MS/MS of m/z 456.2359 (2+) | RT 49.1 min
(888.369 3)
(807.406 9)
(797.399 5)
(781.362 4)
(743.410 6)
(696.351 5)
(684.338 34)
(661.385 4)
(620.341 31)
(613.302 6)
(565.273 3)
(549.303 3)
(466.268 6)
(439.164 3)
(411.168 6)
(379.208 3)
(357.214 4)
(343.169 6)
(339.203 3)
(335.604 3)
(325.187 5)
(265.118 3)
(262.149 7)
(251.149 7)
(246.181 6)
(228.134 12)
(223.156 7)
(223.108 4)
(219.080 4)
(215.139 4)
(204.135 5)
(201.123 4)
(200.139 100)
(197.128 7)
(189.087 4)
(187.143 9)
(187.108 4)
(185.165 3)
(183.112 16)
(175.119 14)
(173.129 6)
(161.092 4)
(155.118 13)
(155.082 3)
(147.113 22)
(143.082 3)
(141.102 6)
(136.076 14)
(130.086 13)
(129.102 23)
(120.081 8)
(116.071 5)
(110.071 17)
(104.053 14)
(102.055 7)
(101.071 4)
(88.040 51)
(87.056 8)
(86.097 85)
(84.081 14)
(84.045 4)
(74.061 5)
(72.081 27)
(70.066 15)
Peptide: NIAM(ox)GYVK 99%
Formula: C40H66N10O12S
Precursor mass error: -1.1 ppm
Explained intensity: 57%
Backbone bonds with an ion: 5 of 7
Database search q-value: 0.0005
Stretches of unproven order: N1-I2, G5-Y6
Interpreted peaks: V immonium at 72.08, K-17 immonium at 84.08, L/I immonium at 86.10, a1 at 87.06, M immonium at 104.05, y1-18 at 129.10, y1-17 at 130.09, Y immonium at 136.08, y1 at 147.11, a2 at 200.14, int AM(ox) at 219.08, b2 at 228.13, y2 at 246.18, int AM(ox)GY at 439.16, y4 at 466.27, y5-64 at 549.30, y5 at 613.30, y6-64 at 620.34, y6 at 684.34

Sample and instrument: Taxonomy: Arabidopsis thaliana. Experimental condition: material: seedlings; time: 8 days growth, 6 h biotin labelling; medium: liquid medium; extract: streptavidin-purified biotinylated proteins, on-bead trypsin digest. Cleaved with trypsin. Spectra from Q Exactive Plus.